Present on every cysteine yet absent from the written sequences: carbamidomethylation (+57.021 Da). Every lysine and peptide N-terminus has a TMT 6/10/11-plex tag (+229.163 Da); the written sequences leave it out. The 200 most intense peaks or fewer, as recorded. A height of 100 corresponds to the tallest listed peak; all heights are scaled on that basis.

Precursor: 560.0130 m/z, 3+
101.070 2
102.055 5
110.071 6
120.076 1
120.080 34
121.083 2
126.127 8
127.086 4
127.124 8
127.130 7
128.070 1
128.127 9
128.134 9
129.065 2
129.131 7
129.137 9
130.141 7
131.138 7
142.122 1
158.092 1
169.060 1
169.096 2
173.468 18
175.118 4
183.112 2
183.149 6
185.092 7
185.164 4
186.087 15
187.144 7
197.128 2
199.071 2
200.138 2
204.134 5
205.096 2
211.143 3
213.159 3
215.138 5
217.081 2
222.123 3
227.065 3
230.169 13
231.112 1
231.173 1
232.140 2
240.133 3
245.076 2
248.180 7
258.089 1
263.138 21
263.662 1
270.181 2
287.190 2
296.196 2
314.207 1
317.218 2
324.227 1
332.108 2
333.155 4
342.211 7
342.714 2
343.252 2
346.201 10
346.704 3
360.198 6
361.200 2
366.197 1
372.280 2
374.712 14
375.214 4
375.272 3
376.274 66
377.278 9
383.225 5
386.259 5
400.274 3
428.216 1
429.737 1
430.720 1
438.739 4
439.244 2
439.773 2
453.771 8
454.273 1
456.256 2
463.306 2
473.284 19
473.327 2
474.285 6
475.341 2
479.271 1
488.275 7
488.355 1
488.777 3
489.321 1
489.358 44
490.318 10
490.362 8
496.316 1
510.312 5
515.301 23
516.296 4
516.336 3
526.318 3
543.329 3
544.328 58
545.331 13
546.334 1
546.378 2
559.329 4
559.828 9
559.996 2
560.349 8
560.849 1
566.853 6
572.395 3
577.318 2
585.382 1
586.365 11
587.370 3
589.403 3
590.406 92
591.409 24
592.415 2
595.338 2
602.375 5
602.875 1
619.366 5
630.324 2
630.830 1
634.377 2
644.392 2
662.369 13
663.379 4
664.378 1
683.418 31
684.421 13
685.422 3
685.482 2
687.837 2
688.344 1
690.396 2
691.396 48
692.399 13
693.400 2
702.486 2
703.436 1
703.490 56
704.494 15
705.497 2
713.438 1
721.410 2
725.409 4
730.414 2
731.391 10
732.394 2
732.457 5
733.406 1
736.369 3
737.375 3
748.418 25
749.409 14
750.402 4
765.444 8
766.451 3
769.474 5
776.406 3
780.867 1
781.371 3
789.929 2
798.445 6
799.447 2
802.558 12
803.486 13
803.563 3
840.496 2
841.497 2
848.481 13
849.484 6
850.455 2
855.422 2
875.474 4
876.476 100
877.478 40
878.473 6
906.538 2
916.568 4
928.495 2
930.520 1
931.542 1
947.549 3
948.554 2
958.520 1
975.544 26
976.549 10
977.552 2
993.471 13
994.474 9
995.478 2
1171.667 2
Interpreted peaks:
- imm(Q), 101.070
- imm(F), 120.080
- imm(F)+i, 121.083
- reporter ion, 126.127
- reporter ion, 127.124
- reporter ion, 127.130
- reporter ion, 128.127
- reporter ion, 128.134
- reporter ion, 129.131
- reporter ion, 129.137
- reporter ion, 130.141
- reporter ion, 131.138
- int GQ-CO, 158.092
- int VI-CO, 185.164
- int GQ, 186.087
- int IT-CO, 187.144
- int IT-H2O, 197.128
- int FG, 205.096
- int VI, 213.159
- int IT, 215.138
- whole tag, 230.169
- whole tag+i, 231.173
- b1, 287.190
- int VIT-H2O, 296.196
- int VIT, 314.207
- int FGQ, 333.155
- y1, 376.274
- y1+i, 377.278
- b2, 386.259
- y2, 489.358
- y2+i, 490.362
- a4, 516.336
- b4-H2O, 526.318
- b4, 544.328
- b4+i, 545.331
- b4+2i, 546.334
- y3-H2O, 572.395
- y3, 590.406
- y3+i, 591.409
- y3+2i, 592.415
- y4-H2O, 685.482
- b5, 691.396
- b5+i, 692.399
- b5+2i, 693.400
- y4, 703.490
- y4+i, 704.494
- y4+2i, 705.497
- b6, 748.418
- y5, 802.558
- y5+i, 803.563
- a7, 848.481
- a7+i, 849.484
- b7, 876.476
- b7+i, 877.478
- a8, 947.549
- a8+i, 948.554
- b8-NH3, 958.520
- b8, 975.544
- b8+i, 976.549
- b8+2i, 977.552
- b10-H2O, 1171.667
Candidate: GVSAFGQVITIK
How sure: very strong, 99%
Formula: C72[13C]8H134N16[15N]2O20
Share of listed intensity explained: 60%
Cleavages seen: 10 of 11
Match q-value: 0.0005
Neutral mass: 1677.017 Da

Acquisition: Sample species: Thermochaetoides thermophila. The sample: strain: CGMCC 3.17990; material: mycelium; medium: CCM medium; time: 3 days growth; temperature: 30, 50 and 55 °C mixed in one TMT set; fraction: 11. The protease here was trypsin. Spectra were recorded on Q Exactive Plus using HCD fragmentation.